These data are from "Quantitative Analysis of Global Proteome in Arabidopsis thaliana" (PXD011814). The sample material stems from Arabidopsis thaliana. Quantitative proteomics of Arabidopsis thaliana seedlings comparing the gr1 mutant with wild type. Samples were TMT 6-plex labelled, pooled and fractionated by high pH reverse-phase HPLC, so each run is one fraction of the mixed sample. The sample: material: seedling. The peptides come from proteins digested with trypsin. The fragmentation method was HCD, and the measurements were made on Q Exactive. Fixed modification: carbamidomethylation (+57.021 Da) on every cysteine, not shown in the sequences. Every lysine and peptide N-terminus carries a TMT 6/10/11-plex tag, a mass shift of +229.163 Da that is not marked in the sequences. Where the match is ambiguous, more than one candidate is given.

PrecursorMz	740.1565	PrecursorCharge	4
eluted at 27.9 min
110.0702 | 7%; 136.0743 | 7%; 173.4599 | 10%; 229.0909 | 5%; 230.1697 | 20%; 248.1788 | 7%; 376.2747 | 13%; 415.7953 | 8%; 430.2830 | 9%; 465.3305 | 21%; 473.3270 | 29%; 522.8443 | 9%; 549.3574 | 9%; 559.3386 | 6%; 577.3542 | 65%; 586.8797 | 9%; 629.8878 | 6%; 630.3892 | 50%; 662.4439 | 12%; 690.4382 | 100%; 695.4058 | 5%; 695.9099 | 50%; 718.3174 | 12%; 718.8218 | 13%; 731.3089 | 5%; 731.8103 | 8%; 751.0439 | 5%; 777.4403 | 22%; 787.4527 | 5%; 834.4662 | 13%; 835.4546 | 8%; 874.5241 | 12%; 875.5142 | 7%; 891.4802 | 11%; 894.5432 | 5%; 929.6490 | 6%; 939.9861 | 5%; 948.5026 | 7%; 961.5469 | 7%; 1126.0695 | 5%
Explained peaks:
ion	m/z
y1	376.2747
y2	473.3270
y3^2	415.7953
y4	929.6490
y4^2	465.3305
y5^2	522.8443
y6^2	586.8797
y7^2	630.3892
y8^2	695.9099
y9^2	777.4403
y10^2	834.4662
y11^2	891.4802
y12^2	948.5026
b2	430.2830
b3	577.3542
b4	690.4382
b6	874.5241
b7	961.5469
y12-17^2	939.9861
y16-17^2	1126.0695
b3-18	559.3386
a3	549.3574
a4	662.4439
int. NN	229.0909
imm. Y	136.0743
intact tag	230.1697
Putative peptide: LSFIPSSTNNNYMSQDVKPK [confident, 99%]
Modified residues: only the fixed ones | Share of listed intensity explained: 83% | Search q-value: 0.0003 | Measured neutral mass: 2956.597 Da